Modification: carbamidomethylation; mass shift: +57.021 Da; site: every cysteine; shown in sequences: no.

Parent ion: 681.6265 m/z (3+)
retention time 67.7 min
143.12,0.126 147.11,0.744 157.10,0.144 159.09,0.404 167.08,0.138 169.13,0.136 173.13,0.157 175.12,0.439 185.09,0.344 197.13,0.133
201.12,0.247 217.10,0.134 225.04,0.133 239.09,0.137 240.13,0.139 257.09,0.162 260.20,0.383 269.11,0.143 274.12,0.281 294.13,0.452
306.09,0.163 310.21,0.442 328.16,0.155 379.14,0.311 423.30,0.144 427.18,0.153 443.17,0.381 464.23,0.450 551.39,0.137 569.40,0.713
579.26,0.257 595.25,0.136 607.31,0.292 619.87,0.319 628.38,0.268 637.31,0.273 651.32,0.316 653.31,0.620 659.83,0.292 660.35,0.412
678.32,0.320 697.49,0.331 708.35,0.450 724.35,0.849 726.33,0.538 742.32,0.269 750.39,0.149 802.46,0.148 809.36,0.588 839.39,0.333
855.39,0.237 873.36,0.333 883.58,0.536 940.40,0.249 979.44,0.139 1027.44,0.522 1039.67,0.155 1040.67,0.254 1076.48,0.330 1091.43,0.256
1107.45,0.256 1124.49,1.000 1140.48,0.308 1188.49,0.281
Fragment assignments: 175.12 (y1), 464.23 (y4), 579.26 (y5), 726.33 (y6), 873.36 (y7), 1091.43 (y9), 1188.49 (y10), 269.11 (b2), 427.18 (b4), 637.31 (b6), 708.35 (b7), 855.39 (b8), 809.36 (y7-CH4SO), 940.40 (y8-CH4SO), 1027.44 (y9-CH4SO), 1124.49 (y10-CH4SO)
Call: HMASPLAM(ox)PSMM(ox)FDSMAR - 80% or HM(ox)ASPLAMPSMM(ox)FDSMAR - 10%
Localization is not certain.
Source protein: Uncharacterized protein (DPMN_117771, A0A9D4JPL9) | Position in protein: 630-647 | Precursor neutral mass: 2041.858 Da

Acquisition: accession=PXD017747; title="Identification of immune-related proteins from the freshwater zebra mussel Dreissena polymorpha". The origin of the sample is Dreissena polymorpha. Protease: trypsin. The data come from Q Exactive HF.